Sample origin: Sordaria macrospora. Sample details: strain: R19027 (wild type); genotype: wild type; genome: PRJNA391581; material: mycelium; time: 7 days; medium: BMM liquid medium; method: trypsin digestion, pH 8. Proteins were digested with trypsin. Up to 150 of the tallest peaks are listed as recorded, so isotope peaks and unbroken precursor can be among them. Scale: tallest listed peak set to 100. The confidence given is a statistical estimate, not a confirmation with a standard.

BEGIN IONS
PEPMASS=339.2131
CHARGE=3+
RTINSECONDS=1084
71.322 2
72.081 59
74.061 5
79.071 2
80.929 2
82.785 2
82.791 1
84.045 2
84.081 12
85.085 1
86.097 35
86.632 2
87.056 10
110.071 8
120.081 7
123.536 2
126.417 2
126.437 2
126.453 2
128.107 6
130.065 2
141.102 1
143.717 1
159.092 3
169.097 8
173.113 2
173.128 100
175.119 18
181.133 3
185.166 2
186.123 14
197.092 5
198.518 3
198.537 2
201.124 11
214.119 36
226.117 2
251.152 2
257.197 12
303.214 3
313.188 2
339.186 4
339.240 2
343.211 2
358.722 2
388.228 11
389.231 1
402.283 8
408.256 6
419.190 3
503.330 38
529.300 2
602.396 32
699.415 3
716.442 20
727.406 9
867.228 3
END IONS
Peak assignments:
- a2, 173.13
- immonium V, 72.08
- y4, 503.33
- VN internal, 214.12
- immonium L/I, 86.10
- y5, 602.40
- y6, 716.44
- y1, 175.12
- VN-CO internal, 186.12
- immonium K-NH3, 84.08
- b2, 201.12
- immonium N, 87.06
- y3, 402.28
- y7++, 408.26
- immonium T, 74.06
- y2, 303.21
- y6-NH3, 699.42
- VNV internal, 313.19
- y6++, 358.72
- immonium K-NH3 13C, 85.09
First choice: SIVNVTVKR (0.99)
Modifications: none | Elemental formula: C44H82N14O13 | Share of listed intensity explained: 76% | Stretches of unproven order: S1-I2